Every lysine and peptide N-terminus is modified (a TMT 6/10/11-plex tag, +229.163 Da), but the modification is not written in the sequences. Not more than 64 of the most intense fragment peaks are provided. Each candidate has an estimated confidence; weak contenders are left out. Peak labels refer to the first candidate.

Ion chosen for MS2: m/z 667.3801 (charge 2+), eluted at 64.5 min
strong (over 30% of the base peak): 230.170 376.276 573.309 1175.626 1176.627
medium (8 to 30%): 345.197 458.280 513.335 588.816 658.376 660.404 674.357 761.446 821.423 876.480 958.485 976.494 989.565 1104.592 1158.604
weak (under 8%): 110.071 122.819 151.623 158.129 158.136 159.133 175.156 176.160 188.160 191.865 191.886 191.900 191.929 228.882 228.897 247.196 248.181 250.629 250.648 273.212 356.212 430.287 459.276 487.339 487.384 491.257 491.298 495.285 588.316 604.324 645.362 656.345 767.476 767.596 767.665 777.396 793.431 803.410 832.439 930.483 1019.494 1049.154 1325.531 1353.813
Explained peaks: 376.276 [y1 +K]; 513.335 [y2 +H]; 660.404 [y3 +F]; 761.446 [y4 +T]; 876.480 [y5 +D]; 989.565 [y6 +I]; 495.285 [y6^2]; 345.197 [b1 +D]; 458.280 [b2 +I]; 573.309 [b3 +D]; 674.357 [b4 +T]; 821.423 [b5 +F]; 958.485 [b6 +H]; 656.345 [b4-H2O]; 803.410 [b5-H2O]; 430.287 [a2]; 793.431 [a5]; 930.483 [a6]; 658.376 [parent-H2O^2]; 110.071 [imm(H)]; 230.170 [tag ion]
First choice: DIDTFHK
ID confidence: 0.99
Modifications: only the fixed ones | Molecular formula: C55[13C]8H98N12[15N]2O17 | Bond coverage: 6 of 6 | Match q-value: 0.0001 | Protein's organism: Lacticaseibacillus rhamnosus | Measured neutral mass: 1332.746 Da | Residues whose order the peaks leave open: none

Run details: Species of origin: Lacticaseibacillus rhamnosus. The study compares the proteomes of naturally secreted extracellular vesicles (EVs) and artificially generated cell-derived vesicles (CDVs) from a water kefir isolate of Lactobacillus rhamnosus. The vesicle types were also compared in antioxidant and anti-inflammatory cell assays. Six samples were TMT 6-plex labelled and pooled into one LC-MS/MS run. The sample: strain: BS-Pro-8 (KCTC 15876BP); material: bacterial vesicles (extracellular vesicles and cell-derived vesicles, pooled); method: TMT 6-plex, nano-LC C18, Orbitrap Exploris 480; tmt channels: extracellular vesicles and cell-derived vesicles. The proteins were cleaved with trypsin. Fragmented by HCD.